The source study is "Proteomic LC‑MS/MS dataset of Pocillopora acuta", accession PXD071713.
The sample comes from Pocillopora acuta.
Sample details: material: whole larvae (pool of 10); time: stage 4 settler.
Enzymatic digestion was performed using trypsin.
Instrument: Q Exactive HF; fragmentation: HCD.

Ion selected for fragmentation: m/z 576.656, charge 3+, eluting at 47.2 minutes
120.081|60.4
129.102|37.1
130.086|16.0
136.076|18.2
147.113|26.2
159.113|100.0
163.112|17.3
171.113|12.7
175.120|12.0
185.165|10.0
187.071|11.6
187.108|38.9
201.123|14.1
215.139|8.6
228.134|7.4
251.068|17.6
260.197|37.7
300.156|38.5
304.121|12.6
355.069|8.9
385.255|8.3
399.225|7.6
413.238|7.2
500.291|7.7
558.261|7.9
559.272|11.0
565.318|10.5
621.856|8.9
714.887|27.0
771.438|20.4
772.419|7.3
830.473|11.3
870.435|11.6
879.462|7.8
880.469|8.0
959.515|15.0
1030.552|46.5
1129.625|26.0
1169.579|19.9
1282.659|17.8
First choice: SVIGEIVAEADRLDIK
Confidence: 99%
Mods: none
Formula: C75H130N20O26
Theoretical neutral mass: 1726.9465 Da
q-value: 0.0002
Protein: Eukaryotic translation initiation factor 5 (pdam_00006488, A0A3M6THQ2)
Location: 259-274
Precursor neutral mass: 1726.946 Da
Stretches of unproven order: S1-V2, G4-E5, A10-D14
Annotation:
  159.113 a2
  1030.552 y9
  187.108 b2
  300.156 IGE internal
  260.197 y2
  129.102 y1-H2O
  714.887 y13 2+
  147.113 y1
  1129.625 y10
  771.438 y14 2+
  130.086 y1-NH3
  959.515 y8
  171.113 IG internal
  187.071 GE internal
  830.473 y7
  565.318 y10 2+
  621.856 y11 2+
  880.469 b9-H2O
  399.225 VIGE internal
  413.238 IGEI internal